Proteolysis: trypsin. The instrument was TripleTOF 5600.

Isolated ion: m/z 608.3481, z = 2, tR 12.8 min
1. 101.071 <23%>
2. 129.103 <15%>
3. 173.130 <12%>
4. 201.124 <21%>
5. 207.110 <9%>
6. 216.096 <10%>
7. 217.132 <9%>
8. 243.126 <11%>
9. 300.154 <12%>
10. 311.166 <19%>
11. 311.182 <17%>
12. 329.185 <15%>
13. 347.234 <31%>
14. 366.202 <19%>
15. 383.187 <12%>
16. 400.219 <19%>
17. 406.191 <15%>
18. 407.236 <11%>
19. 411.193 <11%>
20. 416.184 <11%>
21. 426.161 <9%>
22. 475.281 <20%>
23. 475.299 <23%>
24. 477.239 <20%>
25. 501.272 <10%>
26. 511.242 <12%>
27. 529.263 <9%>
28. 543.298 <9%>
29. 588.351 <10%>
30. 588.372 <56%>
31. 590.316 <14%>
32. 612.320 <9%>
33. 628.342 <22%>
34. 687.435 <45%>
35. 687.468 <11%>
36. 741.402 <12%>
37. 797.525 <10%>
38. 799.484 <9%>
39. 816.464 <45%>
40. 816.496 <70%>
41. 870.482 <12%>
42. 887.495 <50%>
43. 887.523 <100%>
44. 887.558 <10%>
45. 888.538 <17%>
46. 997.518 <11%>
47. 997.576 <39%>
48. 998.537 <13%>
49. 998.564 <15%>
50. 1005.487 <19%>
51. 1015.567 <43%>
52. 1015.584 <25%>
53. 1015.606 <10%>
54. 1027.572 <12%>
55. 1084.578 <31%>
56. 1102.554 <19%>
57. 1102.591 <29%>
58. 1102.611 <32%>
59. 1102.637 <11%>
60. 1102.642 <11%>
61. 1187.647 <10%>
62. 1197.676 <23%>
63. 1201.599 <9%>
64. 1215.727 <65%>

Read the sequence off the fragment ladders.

Precursor neutral mass is 1214.682 Da (m/z 608.3481, charge state 2+).

The y-ion series, read from the C-terminus, with a start of 19.018 (water plus a proton):
y(n) 347.234: +328.216 = a stretch that the mass alone does not identify
y(n) 475.281: +128.047 = Q
y(n) 588.372: +113.091 = L/I
y(n) 687.435: +99.063 = V
y(n) 816.496: +129.061 = E
y(n) 887.523: +71.027 = A
y(n) 1015.584: +128.061 = Q
y(n) 1102.611: +87.027 = S
Remainder from the last y ion to MH+: 113.08 = L/I

Starting from a proton (1.007), the b series reads from the N-terminus:
b2 201.124: +200.117 = a gap that fits L/I + S, or T + V (order open)
b3 329.185: +128.061 = Q
b4 400.219: +71.034 = A
b5 529.263: +129.044 = E
b6 628.342: +99.079 = V

Combined: LSQAEVLQ{328.216}. These steps give only the mass of each gap. L stands for leucine or isoleucine, which have the same mass.

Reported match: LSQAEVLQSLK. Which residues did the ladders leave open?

SLK weighs 328.211, for the gap of 328.216.
Its calculated mass is 1214.687 Da, and the precursor gives 1214.682.

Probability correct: 0.99
Fragment matches: 347.234 [y3+], 475.281 [y4+], 588.372 [y5+], 687.435 [y6+], 816.496 [y7+], 887.523 [y8+], 1015.584 [y9+], 1102.611 [y10+], 201.124 [b2+], 329.185 [b3+], 400.219 [b4+], 529.263 [b5+], 628.342 [b6+], 741.402 [b7+], 129.103 [y1-H2O+], 870.482 [y8-NH3+], 997.576 [y9-H2O+], 998.564 [y9-NH3+], 543.298 [y10-NH3++], 311.166 [b3-H2O+], 383.187 [b4-NH3+], 511.242 [b5-H2O+], 173.130 [a2+], 216.096 [internal SQ], 300.154 [internal AEV], 101.071 [Q immonium]